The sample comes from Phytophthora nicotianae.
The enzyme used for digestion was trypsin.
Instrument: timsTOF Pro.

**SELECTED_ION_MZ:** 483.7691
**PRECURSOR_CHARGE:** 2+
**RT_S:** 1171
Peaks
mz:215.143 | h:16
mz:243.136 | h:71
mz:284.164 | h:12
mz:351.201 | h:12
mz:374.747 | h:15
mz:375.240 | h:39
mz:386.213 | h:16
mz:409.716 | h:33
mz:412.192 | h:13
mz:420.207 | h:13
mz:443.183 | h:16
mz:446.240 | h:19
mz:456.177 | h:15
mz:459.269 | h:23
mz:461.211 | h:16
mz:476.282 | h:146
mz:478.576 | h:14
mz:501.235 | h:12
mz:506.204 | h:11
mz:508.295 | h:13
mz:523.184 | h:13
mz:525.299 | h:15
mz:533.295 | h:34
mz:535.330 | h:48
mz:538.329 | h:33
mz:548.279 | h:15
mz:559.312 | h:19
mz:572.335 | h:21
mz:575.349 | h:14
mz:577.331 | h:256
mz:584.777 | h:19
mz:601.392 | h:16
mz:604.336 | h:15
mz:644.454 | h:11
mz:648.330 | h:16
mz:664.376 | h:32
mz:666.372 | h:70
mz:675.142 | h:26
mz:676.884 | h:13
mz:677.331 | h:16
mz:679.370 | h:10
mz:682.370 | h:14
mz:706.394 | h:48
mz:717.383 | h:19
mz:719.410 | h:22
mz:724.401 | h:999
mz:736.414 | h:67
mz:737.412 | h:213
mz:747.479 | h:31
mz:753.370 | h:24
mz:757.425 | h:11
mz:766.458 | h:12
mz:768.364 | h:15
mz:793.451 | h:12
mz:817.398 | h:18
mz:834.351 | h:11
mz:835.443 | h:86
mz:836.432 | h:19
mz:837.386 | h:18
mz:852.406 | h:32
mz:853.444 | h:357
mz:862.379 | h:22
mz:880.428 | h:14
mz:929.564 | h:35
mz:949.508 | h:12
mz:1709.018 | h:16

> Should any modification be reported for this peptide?
The answer is no.

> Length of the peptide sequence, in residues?
The peptide is 8 residues long.

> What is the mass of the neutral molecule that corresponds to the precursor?
It is 965.524 Da, since (m/z − 1.00728) × 2 gives that value.

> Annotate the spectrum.
y6 724.401, y7 853.444, y5 577.331, y4 476.282, y7-H2O 835.443, b2 243.136, y6-H2O 706.394, y3 375.240, y5-H2O 559.312, a2 215.143

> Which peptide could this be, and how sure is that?
LEFTTVTR (99%)

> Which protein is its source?
Sodium/potassium-transporting ATPase subunit alpha-2 (AM588_10010009, A0A0W8DG73), residues 651 to 658 (shared; other genes: 1).

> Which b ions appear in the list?
b2.

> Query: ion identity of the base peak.
That's y6 at m/z 724.401, in other words the last 6 residues (FTTVTR), charge 1+.

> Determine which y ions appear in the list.
y3, y4, y5, y6 and y7.